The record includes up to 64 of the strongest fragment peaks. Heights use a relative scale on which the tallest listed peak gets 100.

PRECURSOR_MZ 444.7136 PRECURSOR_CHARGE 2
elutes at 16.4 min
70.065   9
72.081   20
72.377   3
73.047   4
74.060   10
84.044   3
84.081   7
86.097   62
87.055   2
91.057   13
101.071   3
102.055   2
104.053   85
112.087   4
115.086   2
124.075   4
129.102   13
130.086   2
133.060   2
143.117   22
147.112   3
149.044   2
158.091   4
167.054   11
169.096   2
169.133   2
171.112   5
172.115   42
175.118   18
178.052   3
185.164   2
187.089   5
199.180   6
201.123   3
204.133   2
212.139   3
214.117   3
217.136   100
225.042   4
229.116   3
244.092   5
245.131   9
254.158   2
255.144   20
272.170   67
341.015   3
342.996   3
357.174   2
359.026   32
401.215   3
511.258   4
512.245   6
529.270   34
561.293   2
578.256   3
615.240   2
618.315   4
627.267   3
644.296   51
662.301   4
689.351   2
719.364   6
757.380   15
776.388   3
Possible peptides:
#1 MLDQEPR, high
Calculated mass: 887.4171 Da; Intensity explained: 66%; Bond coverage: 6 of 6; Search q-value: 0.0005; Source protein: Inosine-5'-monophosphate dehydrogenase (guaB, A0A0K2G9X3); Residues: 1-7; Protein's organism: Nitrospira moscoviensis; Measured neutral mass: 887.413 Da; Stretches of unproven order: none
Ions assigned:
70.065,imm P
84.044,imm E-H2O
86.097,imm L/I
101.071,imm Q
102.055,imm E
104.053,imm M
112.087,imm R-NH3
158.091,y1-NH3
175.118,y1
201.123,internal LD-CO
217.136,a2
229.116,internal LD
244.092,internal DQ
245.131,b2
254.158,y2-H2O
255.144,y2-NH3
272.170,y2
357.174,internal LDQ
401.215,y3
511.258,y4-H2O
512.245,y4-NH3
529.270,y4
627.267,y5-NH3
644.296,y5
757.380,y6

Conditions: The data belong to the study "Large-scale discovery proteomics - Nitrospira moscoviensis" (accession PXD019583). Sample origin: Nitrospira moscoviensis. Recorded for this sample: run type: fraction series; strain: M-1; genome: NZ_CP011801.1; material: cells; medium: NOB mineral salts medium with nitrite; setting: membrane bioreactor, steady state; extract: soluble protein fraction, high pH reversed-phase fractionated; fraction: high pH fraction 1. The protein sample was treated with trypsin for digestion. Instrument for these spectra: Q Exactive.